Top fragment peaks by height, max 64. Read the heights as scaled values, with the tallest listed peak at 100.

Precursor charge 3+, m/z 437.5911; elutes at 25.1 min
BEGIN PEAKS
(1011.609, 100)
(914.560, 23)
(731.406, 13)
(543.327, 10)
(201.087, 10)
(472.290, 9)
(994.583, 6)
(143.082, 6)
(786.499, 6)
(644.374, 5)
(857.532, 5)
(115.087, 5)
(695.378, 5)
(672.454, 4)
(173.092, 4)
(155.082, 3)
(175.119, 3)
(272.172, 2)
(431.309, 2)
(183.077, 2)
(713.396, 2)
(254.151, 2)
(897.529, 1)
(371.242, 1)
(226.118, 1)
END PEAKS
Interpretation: EAVPGANGAIKKR - very high
Molecular formula: C56H99N19O17
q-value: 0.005
Protein match: SHC-transforming protein 4 (SHC4, Q6S5L8)
Residues: 227-239
Species: Homo sapiens
Precursor neutral mass: 1309.751 Da
Matched peaks: internal PG = 155.082; a(2) = 173.092; y(1) = 175.119; b(2)-18 = 183.077; b(2) = 201.087; internal PGA = 226.118; internal VPG = 254.151; y(3) = 431.309; y(6) = 672.454; y(7) = 786.499; y(8) = 857.532; y(9)-17 = 897.529; y(9) = 914.560; y(10)-17 = 994.583; y(10) = 1011.609

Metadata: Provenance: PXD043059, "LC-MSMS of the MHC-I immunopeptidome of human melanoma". Species: Homo sapiens. Sample conditions: extract: MHC class I immunoprecipitated peptides. Enzyme: none (no digestion step). For these measurements the instrument was orbitrap.